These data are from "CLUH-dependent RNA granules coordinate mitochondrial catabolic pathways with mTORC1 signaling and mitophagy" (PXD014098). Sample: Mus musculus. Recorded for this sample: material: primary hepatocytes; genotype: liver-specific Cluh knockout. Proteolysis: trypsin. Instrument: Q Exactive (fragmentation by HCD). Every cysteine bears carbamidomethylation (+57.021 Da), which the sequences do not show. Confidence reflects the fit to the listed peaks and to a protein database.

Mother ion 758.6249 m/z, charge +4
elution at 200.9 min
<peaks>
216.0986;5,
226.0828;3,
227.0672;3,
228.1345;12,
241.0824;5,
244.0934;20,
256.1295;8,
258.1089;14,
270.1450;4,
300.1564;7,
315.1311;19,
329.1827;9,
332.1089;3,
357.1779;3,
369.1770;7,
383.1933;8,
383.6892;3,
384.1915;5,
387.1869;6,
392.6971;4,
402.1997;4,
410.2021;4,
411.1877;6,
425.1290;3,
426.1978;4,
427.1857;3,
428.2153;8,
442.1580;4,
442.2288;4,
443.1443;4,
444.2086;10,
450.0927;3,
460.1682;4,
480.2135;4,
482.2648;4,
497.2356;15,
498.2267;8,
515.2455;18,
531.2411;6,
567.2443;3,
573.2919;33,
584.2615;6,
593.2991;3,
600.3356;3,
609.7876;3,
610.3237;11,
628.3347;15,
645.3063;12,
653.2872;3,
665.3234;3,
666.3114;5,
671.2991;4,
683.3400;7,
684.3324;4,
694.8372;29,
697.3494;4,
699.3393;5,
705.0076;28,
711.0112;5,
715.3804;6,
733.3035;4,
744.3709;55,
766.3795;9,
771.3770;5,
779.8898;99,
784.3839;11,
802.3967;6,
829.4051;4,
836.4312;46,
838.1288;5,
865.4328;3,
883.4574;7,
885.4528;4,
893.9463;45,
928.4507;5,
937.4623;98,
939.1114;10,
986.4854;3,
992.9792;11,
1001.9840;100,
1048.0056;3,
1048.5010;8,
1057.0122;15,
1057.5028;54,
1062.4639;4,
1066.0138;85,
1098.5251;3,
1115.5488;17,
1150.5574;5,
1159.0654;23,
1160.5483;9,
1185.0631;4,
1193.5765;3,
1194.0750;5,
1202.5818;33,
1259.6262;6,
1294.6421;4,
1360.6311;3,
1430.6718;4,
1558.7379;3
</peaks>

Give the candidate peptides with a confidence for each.
TVQDALSSVQESDIAVVARGWMDNHFR
Probability correct: 99%

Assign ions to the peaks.
573.29 y4, 1062.46 y8, 609.79 y9²⁺, 645.31 y10²⁺, 694.84 y11²⁺, 744.37 y12²⁺, 779.89 y13²⁺, 836.43 y14²⁺, 893.95 y15²⁺, 937.46 y16²⁺, 1001.98 y17²⁺, 1066.01 y18²⁺, 711.01 y18³⁺, 1115.55 y19²⁺, 1159.07 y20²⁺, 1202.58 y21²⁺, 1294.64 y23²⁺, 329.18 b3, 444.21 b4, 515.25 b5, 628.33 b6, 802.40 b8, 1360.63 b13, 771.38 y13-NH3²⁺, 928.45 y16-H2O²⁺, 992.98 y17-H2O²⁺, 1057.01 y18-H2O²⁺, 1057.50 y18-NH3²⁺, 1150.56 y20-NH3²⁺, 1193.58 y21-H2O²⁺, 1194.08 y21-NH3²⁺, 426.20 b4-H2O, 427.19 b4-NH3, 497.24 b5-H2O, 610.32 b6-H2O, 697.35 b7-H2O, 784.38 b8-H2O, 883.46 b9-H2O, 600.34 a6, 216.10 internal QD-CO, 228.13 internal VQ, 244.09 internal QD, 258.11 internal QE, 300.16 internal DAL, 315.13 internal QDA, 332.11 internal ESD, 357.18 internal VQE, 387.19 internal DALS, 402.20 internal SSVQ, 428.22 internal QDAL, 460.17 internal QESD

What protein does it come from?
Apolipoprotein C-III (Apoc3, P33622), residues 42 to 68.

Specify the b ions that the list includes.
b3, b4, b5, b6, b8 and b13.

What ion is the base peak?
m/z 1001.9840 is labelled y17²⁺, which refers to the last 17 residues (ESDIAVVARGWMDNHFR), charge 2+.

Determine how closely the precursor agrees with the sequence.
Theoretical m/z = 758.6227, thus error = +2.9 ppm.